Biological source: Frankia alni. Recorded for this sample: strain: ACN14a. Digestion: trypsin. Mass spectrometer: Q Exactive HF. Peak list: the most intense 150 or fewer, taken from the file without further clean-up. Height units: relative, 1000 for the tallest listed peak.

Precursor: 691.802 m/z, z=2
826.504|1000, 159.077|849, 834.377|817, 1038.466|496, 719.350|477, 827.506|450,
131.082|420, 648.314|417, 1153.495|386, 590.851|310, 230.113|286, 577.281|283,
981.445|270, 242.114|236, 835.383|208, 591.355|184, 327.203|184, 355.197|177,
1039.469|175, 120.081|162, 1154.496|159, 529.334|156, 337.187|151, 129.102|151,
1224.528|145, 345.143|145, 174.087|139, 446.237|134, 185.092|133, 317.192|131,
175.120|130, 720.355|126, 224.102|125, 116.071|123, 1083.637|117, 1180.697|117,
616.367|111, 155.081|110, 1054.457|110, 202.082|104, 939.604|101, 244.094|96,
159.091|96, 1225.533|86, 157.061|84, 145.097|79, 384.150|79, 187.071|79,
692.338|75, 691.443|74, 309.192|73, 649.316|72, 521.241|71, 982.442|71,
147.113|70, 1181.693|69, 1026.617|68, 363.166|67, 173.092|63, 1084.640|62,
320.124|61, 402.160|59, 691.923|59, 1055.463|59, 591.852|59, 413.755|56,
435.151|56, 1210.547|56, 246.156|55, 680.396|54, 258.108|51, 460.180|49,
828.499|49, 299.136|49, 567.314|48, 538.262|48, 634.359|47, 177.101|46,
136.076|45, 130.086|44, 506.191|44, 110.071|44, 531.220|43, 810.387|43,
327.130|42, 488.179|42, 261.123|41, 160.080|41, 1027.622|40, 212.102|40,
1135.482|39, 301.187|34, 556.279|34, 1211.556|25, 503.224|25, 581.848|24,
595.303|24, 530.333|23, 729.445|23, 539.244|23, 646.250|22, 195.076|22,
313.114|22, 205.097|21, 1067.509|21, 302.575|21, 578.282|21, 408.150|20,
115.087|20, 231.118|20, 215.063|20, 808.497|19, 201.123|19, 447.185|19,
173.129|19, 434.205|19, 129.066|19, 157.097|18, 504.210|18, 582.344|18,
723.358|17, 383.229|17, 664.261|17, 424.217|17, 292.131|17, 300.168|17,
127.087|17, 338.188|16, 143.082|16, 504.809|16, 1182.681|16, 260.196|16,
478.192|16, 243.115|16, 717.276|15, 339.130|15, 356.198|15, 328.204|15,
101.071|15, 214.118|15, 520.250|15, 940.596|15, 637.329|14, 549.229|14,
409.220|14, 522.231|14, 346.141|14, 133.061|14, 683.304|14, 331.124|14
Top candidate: SAADGFDAAMEAAR
Confidence: firm, 99%
Matched intensity: 51% | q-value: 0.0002 | Protein: Ferredoxin oxidoreductase alpha subunit (FRAAL6799, Q0RAW8) | Order not shown by the fragments: S1-A2
Fragment assignments:
b2: 159.077
y8: 834.377
y10: 1038.466
y7: 719.350
a2: 131.082
y6: 648.314
y11: 1153.495
b3: 230.113
y5: 577.281
y9: 981.445
y8 iso1: 835.383
y10 iso1: 1039.469
Imm-F: 120.081
y11 iso1: 1154.496
y12: 1224.528
b4: 345.143
y4: 446.237
y3: 317.192
y1: 175.120
y7 iso1: 720.355
int ADG: 244.094
y12 iso1: 1225.533
b5-H2O: 384.150
int AD: 187.071
y6 iso1: 649.316
y9 iso1: 982.442
int DGF: 320.124
b5: 402.160
int DGFD: 435.151
y2: 246.156
int AAD: 258.108
int GF-CO: 177.101
b6-H2O: 531.220
b4-H2O: 327.130
b2 iso1: 160.080
b3-H2O: 212.102
y11-H2O: 1135.482
b7-H2O: 646.250
int GF: 205.097
y5 iso1: 578.282
int AA-CO: 115.087
b3 iso1: 231.118
b7: 664.261
y3-NH3: 300.168
int AA: 143.082
b6: 549.229